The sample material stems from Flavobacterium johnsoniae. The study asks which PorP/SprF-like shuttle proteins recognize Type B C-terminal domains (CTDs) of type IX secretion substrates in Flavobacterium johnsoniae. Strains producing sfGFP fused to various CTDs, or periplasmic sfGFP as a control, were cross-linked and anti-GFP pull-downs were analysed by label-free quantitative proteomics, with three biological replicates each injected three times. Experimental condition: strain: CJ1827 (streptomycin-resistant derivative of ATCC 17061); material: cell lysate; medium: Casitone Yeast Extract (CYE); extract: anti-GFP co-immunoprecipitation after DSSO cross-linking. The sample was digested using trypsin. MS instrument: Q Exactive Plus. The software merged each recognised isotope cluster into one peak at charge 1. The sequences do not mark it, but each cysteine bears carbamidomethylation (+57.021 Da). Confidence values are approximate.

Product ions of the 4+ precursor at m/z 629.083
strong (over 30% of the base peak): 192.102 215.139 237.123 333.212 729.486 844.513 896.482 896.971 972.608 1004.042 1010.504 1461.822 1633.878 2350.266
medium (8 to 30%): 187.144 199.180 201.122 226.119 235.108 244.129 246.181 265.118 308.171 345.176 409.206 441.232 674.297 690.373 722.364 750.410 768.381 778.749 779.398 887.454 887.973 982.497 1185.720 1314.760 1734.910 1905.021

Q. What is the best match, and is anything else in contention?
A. YTN[+0.9840]KTLGTGDFENVKDGLLISVK [probable]

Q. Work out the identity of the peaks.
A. 201.122 (internal-IS); 215.139 (y4-NH3²⁺); 237.123 (a2); 244.129 (internal-N[+0.9840]K); 246.181 (y2); 265.118 (b2); 333.212 (y3); 345.176 (internal-TN[+0.9840]K); 722.364 (b6); 729.486 (y7); 750.410 (y21³⁺); 779.398 (b7); 844.513 (y8); 887.973 (y17-NH3²⁺); 896.482 (y17²⁺); 972.608 (y9); 1185.720 (y11); 1314.760 (y12); 1461.822 (y13); 1633.878 (y15); 1734.910 (y16); 1905.021 (y18); 2350.266 (y22)

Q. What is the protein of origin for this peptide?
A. T9SS sorting signal type C domain-containing protein (SAMN05444388_1341, A0A1M5WDX0), residues 372 to 394.

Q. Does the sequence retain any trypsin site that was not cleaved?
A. Missed cleavage count: 2; located after K4 and K15.